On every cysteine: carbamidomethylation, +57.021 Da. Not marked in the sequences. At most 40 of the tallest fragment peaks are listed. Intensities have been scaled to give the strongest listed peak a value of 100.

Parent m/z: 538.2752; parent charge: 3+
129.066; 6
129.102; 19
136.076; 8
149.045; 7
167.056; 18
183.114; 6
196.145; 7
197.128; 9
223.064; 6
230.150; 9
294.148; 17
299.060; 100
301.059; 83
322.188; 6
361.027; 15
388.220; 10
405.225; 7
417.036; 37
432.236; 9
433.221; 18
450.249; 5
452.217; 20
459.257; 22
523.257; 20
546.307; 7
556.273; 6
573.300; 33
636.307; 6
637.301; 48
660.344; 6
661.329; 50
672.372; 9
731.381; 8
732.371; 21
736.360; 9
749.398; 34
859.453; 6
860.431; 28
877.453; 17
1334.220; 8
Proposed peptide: QIAHLDAQVNAGTM(+15.99)K 99%
Mods: oxidation on M14
Formula: C67H113N21O23S
Calculated mass: 1611.8039 Da
Mass error: -0.1 ppm
Share of listed intensity explained: 58%
Bonds covered: 7 of 14
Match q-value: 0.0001
Stretches of unproven order: Q1-H4, L5-A7, G12-T13, M14-K15
Peaks accounted for:
294.148  y2
452.217  y4
523.257  y5
637.301  y6
736.360  y7
450.249  b4
749.398  b7
877.453  b8
660.344  b13++
129.102  y1-H2O
230.150  y2-CH4SO
388.220  y4-CH4SO
459.257  y5-CH4SO
573.300  y6-CH4SO
672.372  y7-CH4SO
432.236  b4-H2O
433.221  b4-NH3
546.307  b5-NH3
661.329  b6-NH3
731.381  b7-H2O
732.371  b7-NH3
859.453  b8-H2O
860.431  b8-NH3
129.066  int. AG
322.188  int. IAH

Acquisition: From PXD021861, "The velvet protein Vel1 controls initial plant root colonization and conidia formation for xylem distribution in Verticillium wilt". The analysed material came from Verticillium dahliae JR2. Experimental condition: strain: JR2; material: mycelium; medium: potato dextrose medium; time: 72 h growth; extract: GFP-Trap affinity pull-down. Digested with trypsin. Note that the instrument was Q Exactive HF. These are deconvoluted peaks, so an ion of higher charge, the precursor included, can appear at its 1+ m/z.